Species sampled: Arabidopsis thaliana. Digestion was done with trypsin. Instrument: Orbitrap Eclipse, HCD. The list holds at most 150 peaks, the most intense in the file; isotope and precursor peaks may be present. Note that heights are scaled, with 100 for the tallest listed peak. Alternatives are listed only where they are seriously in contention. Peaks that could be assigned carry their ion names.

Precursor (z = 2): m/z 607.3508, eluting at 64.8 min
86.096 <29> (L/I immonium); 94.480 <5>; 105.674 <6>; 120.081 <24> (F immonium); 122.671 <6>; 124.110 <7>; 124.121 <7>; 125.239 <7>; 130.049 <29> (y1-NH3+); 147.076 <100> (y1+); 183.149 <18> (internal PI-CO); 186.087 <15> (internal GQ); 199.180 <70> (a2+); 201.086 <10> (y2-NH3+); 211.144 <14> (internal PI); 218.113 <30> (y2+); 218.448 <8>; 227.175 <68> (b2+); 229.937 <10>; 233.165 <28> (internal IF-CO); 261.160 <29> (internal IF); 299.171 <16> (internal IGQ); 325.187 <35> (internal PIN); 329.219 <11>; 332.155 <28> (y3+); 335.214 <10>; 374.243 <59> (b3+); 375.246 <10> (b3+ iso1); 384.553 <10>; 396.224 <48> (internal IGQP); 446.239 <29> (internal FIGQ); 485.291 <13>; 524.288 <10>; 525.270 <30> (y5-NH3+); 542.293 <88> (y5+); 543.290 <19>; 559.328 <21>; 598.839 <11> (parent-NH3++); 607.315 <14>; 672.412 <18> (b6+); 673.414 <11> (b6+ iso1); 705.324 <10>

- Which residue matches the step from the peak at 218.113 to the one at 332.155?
  The gap comes to 114.042. The residue that fits is asparagine (N), residue mass 114.043.

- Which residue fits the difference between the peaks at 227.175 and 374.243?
  Taking the difference yields 147.068, in agreement with phenylalanine (F), residue mass 147.068.

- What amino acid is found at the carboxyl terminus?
  Glutamine [Q].

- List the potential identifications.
  IIFIGQPINAQ
Certainty: 0.99
Runners-up: none in contention

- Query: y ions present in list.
  y1, y2, y3 and y5.

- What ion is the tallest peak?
  What appears at m/z 147.076 is y1+, namely the last residue (Q), charge 1+.

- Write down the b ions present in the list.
  b2, b3 and b6.

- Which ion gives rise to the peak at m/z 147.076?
  m/z 147.076 is y1+: the last residue (Q), charge 1+.